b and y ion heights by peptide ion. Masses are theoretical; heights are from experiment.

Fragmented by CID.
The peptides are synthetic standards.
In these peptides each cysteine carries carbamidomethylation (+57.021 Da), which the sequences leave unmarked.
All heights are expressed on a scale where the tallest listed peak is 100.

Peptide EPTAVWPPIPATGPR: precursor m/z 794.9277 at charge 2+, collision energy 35
453.264,5 y9^2
498.256,7 b5
546.303,3 y10^2
598.331,12 y6
681.880,2 y13^2
684.335,27 b6
730.406,3 y14^2
781.388,1 b7
808.468,5 y8
905.520,100 y9
991.525,4 b9
1091.600,37 y10
1190.668,3 y11

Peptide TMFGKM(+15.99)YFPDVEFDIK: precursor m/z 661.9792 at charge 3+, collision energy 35
233.095,4 b2
260.197,5 y2
380.164,2 b3
438.193,2 b7^2
481.745,63 y8^2
511.727,21 b8^2
522.292,3 y4
555.279,6 y9^2
560.254,3 b9^2
565.280,1 b5
617.767,3 b10^2
651.335,6 y5
712.316,1 b6
731.823,3 b12^2
750.403,4 y6
774.376,2 y12^2
802.887,12 y13^2
862.870,7 b14^2
865.430,6 y7
875.379,10 b7
876.421,100 y14^2
919.412,2 b15^2
962.483,65 y8
1022.447,25 b8

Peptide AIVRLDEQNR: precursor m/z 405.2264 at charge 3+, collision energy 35
185.128,7 b2
465.741,3 y7^2
515.275,100 y8^2
571.817,1 y9^2

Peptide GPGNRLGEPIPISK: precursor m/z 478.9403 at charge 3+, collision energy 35
147.113,1 y1
155.081,4 b2
212.103,2 b3
222.644,4 y4^2
234.145,4 y2
241.627,1 b5^2
298.169,9 b6^2
326.146,4 b4
327.713,74 y6^2
347.229,1 y3
391.201,59 b8^2
439.728,14 b9^2
444.282,56 y4
482.247,4 b5
496.270,36 b10^2
544.796,2 b11^2
555.338,6 y10^2
557.366,5 y5
595.331,5 b6
601.338,4 b12^2
612.359,8 y11^2
640.870,100 y12^2
644.854,4 b13^2
652.353,7 b7
654.419,85 y6
689.396,2 y13^2
781.395,39 b8
783.461,6 y7
840.483,6 y8
991.532,2 b10

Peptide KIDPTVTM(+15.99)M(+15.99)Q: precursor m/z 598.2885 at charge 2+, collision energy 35
242.186,3 b2
294.112,10 y2
357.213,31 b3
441.147,10 y3
525.254,6 b9^2
542.195,97 y4
555.314,11 b5
641.263,7 y5
654.382,100 b6
755.430,10 b7
839.364,39 y7
902.465,8 b8
954.391,7 y8
1049.501,7 b9

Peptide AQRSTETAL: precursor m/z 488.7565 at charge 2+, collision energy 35
200.103,2 b2
203.139,9 y2
304.187,5 y3
356.204,5 b3
387.691,11 b7^2
423.209,100 b8^2
433.229,2 y4
443.236,2 b4
544.284,3 b5
621.309,1 y6
673.326,18 b6
774.374,20 b7
777.410,5 y7
845.411,22 b8

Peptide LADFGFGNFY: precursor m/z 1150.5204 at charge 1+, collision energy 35
447.224,3 b4
504.245,3 b5
647.282,15 y5
651.314,19 b6
704.304,22 y6
708.335,11 b7
822.378,34 b8
851.372,25 y7
966.399,14 y8
969.446,100 b9
1037.436,1 y9